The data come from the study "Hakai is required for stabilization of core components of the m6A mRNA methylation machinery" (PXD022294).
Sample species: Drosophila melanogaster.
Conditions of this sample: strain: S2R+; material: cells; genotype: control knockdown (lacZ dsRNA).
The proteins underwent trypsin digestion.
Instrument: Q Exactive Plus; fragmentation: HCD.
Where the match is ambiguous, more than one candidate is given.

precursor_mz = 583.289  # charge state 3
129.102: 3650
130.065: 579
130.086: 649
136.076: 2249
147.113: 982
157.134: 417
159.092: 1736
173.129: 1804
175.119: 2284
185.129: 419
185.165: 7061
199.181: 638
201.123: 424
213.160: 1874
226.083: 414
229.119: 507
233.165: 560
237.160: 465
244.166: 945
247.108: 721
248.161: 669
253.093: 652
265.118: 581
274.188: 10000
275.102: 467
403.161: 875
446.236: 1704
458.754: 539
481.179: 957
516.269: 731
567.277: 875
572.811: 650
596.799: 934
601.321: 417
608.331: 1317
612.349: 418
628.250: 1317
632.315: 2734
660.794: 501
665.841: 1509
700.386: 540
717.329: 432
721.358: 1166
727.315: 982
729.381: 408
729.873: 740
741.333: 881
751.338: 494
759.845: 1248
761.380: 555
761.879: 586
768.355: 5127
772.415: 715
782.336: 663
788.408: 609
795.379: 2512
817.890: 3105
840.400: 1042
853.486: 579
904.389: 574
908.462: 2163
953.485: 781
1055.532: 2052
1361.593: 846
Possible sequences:
  IVNNDHFLYWGDVR	very strong
Calculated monoisotopic mass: 1746.8478 Da | Bonds covered: 10 of 13 | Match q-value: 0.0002 | Source protein: Rho GTPase-activating protein 190 (RhoGAPp190, Q9VX32) | Species: Drosophila melanogaster | Precursor neutral mass: 1746.845 Da | Order taken from the database: N3-D5, G11-D12
Assignments:
m/z 136.076: imm. Y
m/z 159.092: imm. W
m/z 175.119: y1+
m/z 185.165: a2+
m/z 213.160: b2+
m/z 253.093: int(DH)
m/z 274.188: y2+
m/z 446.236: y4+
m/z 481.179: int(NNDH)
m/z 596.799: y9++
m/z 632.315: y5+
m/z 759.845: y12-NH3++
m/z 768.355: y12++
m/z 795.379: y6+
m/z 817.890: y13++
m/z 840.400: b7+
m/z 908.462: y7+
m/z 953.485: b8+
m/z 1055.532: y8+